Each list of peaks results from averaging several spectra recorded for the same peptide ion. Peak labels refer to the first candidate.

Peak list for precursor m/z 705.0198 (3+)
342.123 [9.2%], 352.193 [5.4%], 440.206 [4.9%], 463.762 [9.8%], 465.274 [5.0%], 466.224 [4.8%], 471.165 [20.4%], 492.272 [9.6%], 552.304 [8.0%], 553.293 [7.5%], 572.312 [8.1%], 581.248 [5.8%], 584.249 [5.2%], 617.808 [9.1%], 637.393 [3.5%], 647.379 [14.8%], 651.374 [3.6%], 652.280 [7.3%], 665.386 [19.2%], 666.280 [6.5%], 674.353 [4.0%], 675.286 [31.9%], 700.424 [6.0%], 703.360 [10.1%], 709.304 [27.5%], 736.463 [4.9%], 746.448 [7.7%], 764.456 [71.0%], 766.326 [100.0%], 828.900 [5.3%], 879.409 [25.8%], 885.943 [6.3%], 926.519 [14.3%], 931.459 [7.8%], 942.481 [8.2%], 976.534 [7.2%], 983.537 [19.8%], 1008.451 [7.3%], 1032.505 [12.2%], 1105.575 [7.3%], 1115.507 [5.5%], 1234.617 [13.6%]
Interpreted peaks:
y4	466.224
y5	581.248
y6	652.280
y7	709.304
y8	766.326
y9	879.409
y9++	440.206
y10	1008.451
y13++	675.286
b3	352.193
b4	465.274
b5	552.304
b6	665.386
b7	764.456
b9	976.534
b10	1105.575
b10++	553.293
b11	1234.617
b11++	617.808
b12++	674.353
y13-H2O++	666.280
b6-H2O	647.379
b7-H2O	746.448
a6	637.393
a7	736.463
internal PDE	342.123
internal PDEE	471.165
internal PDEEI	584.249
Top hit: TIHISLVPDEEIGGADGFDK
Conf.: 0.99
PTMs: none; Chemical formula: C93H145N23O33; Theoretical neutral mass: 2112.0375 Da; Backbone bonds with an ion: 13 of 19; Order not shown by the fragments: T1-H3, P8-D9, G17-K20

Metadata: Source organism: Zea mays. Fragmentation = CID.